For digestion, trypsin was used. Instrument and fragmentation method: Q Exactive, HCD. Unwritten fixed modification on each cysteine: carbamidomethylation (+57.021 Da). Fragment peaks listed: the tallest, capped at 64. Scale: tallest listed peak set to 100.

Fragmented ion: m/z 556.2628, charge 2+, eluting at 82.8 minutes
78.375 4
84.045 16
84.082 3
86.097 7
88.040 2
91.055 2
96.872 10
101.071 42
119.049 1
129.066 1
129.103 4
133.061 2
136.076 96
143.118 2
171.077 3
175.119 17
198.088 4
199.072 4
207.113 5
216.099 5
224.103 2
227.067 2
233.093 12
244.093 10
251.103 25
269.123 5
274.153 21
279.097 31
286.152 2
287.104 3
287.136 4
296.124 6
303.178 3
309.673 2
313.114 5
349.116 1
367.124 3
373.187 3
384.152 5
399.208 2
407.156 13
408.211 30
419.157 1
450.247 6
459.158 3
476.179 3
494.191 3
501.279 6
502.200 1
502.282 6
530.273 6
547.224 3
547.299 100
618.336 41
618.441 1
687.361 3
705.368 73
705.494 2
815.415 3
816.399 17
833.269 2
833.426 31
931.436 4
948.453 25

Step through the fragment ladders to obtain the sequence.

The neutral mass of the precursor (m/z 556.2628, 2+) is 1110.511 Da.

The y ions, taken from the C-terminus, build up from water plus a proton (19.018):
y1 175.119: +156.101 = R
y2 303.178: +128.059 = Q
y3 450.247: +147.069 = F
y4 547.299: +97.052 = P
y5 618.336: +71.037 = A
y6 705.368: +87.032 = S
y7 833.426: +128.058 = Q
y8 948.453: +115.027 = D
MH+ - last y ion: 163.07 = Y

For the b series, read from the N-terminus and start from a proton (1.007):
b2 279.097: +278.090 = a gap, perhaps D + Y, or F + M, or M + M(+15.99)
b3 407.156: +128.059 = Q
b4 494.191: +87.035 = S

The match is the peptide YDQSAPFQR. Its calculated mass is 1110.509 Da.

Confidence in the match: confident
Explained peaks: 84.045 -> Q-17 immonium; 88.040 -> D immonium; 101.071 -> Q immonium; 136.076 -> Y immonium; 175.119 -> y1; 198.088 -> QS-18 internal; 216.099 -> QS internal; 244.093 -> DQ internal; 251.103 -> a2; 269.123 -> QSA-18 internal; 274.153 -> y4^2; 279.097 -> b2; 286.152 -> y2-17; 287.136 -> QSA internal; 303.178 -> y2; 309.673 -> y5^2; 373.187 -> PFQ internal; 407.156 -> b3; 408.211 -> y7-18^2; 450.247 -> y3; 476.179 -> b4-18; 494.191 -> b4; 530.273 -> y4-17; 547.299 -> y4; 618.336 -> y5; 687.361 -> y6-18; 705.368 -> y6; 815.415 -> y7-18; 816.399 -> y7-17; 833.426 -> y7; 948.453 -> y8